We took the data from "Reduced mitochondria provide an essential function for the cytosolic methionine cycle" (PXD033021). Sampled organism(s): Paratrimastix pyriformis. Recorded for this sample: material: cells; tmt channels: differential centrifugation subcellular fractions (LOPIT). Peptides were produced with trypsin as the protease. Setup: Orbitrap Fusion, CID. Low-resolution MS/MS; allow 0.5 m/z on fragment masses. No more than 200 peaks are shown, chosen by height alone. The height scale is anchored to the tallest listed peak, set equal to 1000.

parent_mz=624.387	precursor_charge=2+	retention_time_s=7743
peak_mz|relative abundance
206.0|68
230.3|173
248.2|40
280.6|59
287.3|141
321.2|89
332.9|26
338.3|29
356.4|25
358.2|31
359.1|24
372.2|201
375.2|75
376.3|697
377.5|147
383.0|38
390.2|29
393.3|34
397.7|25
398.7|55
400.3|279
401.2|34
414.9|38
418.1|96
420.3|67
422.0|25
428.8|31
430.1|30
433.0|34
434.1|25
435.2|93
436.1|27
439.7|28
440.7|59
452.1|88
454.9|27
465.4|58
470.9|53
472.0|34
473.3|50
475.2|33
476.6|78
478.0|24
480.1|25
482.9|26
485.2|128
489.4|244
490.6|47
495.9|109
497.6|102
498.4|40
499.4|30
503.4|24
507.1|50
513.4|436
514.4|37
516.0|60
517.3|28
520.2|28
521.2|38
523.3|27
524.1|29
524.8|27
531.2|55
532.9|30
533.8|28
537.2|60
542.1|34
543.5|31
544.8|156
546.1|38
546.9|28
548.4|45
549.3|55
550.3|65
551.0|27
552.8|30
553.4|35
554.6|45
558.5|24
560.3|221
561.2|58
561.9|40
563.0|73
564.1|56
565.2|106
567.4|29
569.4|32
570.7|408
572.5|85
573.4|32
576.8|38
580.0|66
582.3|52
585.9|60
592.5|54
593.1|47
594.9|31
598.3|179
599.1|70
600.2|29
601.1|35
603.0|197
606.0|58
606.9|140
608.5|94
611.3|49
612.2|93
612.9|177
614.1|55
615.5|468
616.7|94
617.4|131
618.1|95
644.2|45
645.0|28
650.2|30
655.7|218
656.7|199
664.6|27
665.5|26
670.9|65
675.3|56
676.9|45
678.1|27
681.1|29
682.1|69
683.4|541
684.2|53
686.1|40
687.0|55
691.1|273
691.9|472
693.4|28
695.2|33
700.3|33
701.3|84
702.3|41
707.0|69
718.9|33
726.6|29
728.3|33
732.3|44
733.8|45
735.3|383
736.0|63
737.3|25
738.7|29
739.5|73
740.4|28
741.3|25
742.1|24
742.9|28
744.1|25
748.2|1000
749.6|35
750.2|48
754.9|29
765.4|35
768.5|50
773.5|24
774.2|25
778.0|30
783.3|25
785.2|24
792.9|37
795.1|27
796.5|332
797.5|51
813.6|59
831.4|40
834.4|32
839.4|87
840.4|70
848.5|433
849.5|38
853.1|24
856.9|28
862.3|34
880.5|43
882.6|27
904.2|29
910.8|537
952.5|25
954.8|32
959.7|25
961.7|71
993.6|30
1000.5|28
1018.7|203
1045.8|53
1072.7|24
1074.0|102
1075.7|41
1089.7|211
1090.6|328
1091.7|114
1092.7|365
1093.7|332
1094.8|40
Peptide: (+229.16)-GLLGLLNYR (prob. 0.99)
Calculated monoisotopic mass: 1246.7600 Da
Cleavages seen: 6 of 8
Source protein: Sister chromatid cohesion protein PDS5 B-B (PAPYR_274, A0ABQ8UVB2)
Residues: 1103-1111
Organism: Paratrimastix pyriformis
Neutral mass: 1246.759 Da
Assignments:
b(1) 287.3
y(2)-NH3 321.2
a(2) 372.2
b(2) 400.3
b(2) isotope 401.2
y(3)-NH3 435.2
y(3)-NH3 isotope 436.1
y(3) 452.1
a(3) 485.2
b(3) 513.4
b(3) isotope 514.4
y(4) 565.2
prec-H2O^2+ 615.5
b(5) 683.4
b(5) isotope 684.2
y(6) 735.3
b(6) 796.5
b(6) isotope 797.5
y(7) 848.5
y(7) isotope 849.5
b(7) 910.8